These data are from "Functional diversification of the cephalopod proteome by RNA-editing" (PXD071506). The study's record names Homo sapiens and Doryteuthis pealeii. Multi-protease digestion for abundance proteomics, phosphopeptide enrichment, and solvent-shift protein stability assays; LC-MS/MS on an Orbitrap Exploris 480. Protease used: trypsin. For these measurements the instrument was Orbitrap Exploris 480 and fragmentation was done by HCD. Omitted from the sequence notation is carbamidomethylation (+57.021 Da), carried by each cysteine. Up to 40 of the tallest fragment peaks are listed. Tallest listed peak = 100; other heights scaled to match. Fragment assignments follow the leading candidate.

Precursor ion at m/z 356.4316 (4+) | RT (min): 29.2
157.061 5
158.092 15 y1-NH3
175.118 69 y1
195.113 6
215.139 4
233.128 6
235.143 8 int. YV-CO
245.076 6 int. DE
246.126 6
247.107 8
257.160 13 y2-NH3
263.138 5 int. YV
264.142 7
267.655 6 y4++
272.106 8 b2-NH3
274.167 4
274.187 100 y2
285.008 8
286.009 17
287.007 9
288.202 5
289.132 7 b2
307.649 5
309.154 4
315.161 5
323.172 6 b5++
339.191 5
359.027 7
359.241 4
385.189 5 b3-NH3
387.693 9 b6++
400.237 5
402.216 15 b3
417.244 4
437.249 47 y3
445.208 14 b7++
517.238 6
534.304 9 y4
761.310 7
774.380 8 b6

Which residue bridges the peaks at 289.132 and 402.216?
It works out to 113.084, which fits leucine or isoleucine (L/I) (residue mass 113.084).

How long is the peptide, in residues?
Its length is 11 residues.

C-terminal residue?
Arginine (R)

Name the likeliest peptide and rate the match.
KCLKDEDPYVR, probability 99%